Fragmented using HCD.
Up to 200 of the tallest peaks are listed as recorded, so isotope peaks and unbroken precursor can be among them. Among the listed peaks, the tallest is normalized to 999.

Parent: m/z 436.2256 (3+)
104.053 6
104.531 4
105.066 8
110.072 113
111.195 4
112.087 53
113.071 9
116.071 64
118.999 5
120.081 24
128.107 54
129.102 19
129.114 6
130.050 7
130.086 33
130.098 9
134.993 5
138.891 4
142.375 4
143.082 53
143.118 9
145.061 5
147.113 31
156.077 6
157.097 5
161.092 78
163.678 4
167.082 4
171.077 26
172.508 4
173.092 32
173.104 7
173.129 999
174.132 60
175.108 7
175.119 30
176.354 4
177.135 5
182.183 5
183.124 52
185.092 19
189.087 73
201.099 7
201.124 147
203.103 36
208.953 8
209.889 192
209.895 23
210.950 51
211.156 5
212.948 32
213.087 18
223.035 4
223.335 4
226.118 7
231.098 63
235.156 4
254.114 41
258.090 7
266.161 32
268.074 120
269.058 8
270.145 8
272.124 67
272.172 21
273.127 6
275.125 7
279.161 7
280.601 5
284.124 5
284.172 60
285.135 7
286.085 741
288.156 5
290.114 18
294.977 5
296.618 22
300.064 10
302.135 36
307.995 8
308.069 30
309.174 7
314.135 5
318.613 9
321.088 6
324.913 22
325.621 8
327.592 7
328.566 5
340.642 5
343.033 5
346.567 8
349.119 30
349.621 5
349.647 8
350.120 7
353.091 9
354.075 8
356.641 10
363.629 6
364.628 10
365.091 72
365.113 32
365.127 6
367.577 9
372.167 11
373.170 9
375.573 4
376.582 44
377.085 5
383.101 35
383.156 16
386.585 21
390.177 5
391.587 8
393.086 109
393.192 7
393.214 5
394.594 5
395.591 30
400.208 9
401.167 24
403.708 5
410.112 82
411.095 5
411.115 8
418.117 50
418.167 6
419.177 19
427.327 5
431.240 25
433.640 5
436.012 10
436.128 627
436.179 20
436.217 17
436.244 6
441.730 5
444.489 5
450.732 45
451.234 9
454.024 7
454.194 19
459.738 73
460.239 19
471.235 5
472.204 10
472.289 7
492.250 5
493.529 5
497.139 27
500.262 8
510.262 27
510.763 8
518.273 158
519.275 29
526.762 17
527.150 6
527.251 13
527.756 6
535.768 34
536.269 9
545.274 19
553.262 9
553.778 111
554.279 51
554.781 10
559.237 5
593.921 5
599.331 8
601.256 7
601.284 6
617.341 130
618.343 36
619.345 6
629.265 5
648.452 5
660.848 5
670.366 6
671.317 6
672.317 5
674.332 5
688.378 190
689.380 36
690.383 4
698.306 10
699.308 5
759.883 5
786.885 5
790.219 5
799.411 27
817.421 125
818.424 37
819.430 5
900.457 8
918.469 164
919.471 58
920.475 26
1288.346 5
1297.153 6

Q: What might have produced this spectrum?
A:
- SISTTEAVSFHK | 0.99

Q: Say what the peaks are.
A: 110.072 immonium H, 120.081 immonium F, 129.102 y1-H2O, 130.086 y1-NH3, 147.113 y1, 161.092 int(ST-CO), 171.077 int(ST-H2O), 173.129 a2, 174.132 a2 isotope, 175.108 int(TT-CO), 185.092 int(TT-H2O), 189.087 int(ST), 201.124 b2, 203.103 int(TT), 213.087 int(TE-H2O), 231.098 int(TE), 266.161 y2-H2O, 270.145 b3-H2O, 284.124 int(TEA-H2O), 284.172 y2, 285.135 int(FH), 288.156 b3, 302.135 int(TEA), 309.174 y5 2+, 372.167 int(SFH), 400.208 y7-H2O 2+, 419.177 int(STTE), 431.240 y3, 450.732 y8-H2O 2+, 451.234 y8-H2O 2+ isotope, 459.738 y8 2+, 460.239 y8 2+ isotope, 471.235 int(VSFH), 500.262 y4-H2O, 510.262 y9 2+, 510.763 y9 2+ isotope, 518.273 y4, 519.275 y4 isotope, 553.778 y10 2+, 554.279 y10 2+ isotope, 554.781 y10 2+ 2nd isotope, 599.331 y5-H2O, 601.284 b6-H2O, 617.341 y5, 618.343 y5 isotope, 619.345 y5 2nd isotope, 670.366 y6-H2O, 688.378 y6, 689.380 y6 isotope, 690.383 y6 2nd isotope, 799.411 y7-H2O, 817.421 y7, 818.424 y7 isotope, 819.430 y7 2nd isotope, 900.457 y8-H2O, 918.469 y8, 919.471 y8 isotope, 920.475 y8 2nd isotope